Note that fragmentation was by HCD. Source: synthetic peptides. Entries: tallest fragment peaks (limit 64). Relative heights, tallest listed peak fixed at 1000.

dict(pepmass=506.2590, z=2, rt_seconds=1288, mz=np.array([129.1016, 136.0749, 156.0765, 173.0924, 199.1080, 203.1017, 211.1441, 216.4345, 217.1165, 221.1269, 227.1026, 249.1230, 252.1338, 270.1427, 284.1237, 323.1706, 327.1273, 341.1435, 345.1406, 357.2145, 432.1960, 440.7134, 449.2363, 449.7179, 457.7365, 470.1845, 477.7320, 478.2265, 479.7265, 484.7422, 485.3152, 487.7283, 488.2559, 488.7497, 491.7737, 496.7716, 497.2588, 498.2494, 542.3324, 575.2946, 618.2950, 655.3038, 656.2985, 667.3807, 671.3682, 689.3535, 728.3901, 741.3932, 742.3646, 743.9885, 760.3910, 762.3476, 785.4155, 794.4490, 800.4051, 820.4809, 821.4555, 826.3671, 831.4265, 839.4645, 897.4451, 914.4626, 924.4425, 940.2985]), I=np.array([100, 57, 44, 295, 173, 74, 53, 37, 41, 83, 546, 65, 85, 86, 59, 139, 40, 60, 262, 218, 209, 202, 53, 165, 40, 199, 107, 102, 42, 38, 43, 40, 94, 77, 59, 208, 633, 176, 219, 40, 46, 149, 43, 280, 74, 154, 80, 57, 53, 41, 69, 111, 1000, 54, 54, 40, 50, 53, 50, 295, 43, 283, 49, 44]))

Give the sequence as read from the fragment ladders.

With m/z 506.2590 and charge 2+, the precursor has a neutral mass of 1010.503 Da.

y series read C-terminus first; origin at water plus a proton (19.018):
y(n) 357.2145: +338.1967 = residues left unassigned
y(n) 485.3152: +128.1007 = K
y(n) 542.3324: +57.0172 = G
y(n) 671.3682: +129.0358 = E
y(n) 728.3901: +57.0219 = G
y(n) 785.4155: +57.0254 = G
y(n) 914.4626: +129.0471 = E
From: last y ion; to: whole peptide (MH+); difference: 97.05 = P

b series, read from the N-terminus, starting from a proton (1.007):
b2 227.1026: +226.0953 = possibly E + P
b3 284.1237: +57.0211 = G
b4 341.1435: +57.0198 = G
b5 470.1845: +129.0410 = E
b7 655.3038: +185.1193 = possibly G + K
The last b ion falls 338.20 short of MH+ minus water, which corresponds to residues left unassigned

What the steps support is PEGGEGK{338.1967}; they leave the rest open.

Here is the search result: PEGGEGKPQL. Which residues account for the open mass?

The gap of 338.1967 is PQL, calculated 338.195.
Its calculated mass is 1010.503 Da, and the precursor gives 1010.503.

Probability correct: 0.99
Labelled peaks:
357.2145  y3
485.3152  y4
542.3324  y5
671.3682  y6
728.3901  y7
785.4155  y8
914.4626  y9
457.7365  y9^2
227.1026  b2
284.1237  b3
341.1435  b4
470.1845  b5
655.3038  b7
440.7134  b9^2
897.4451  y9-NH3
432.1960  b9-NH3^2
199.1080  a2
497.2588  p-H2O^2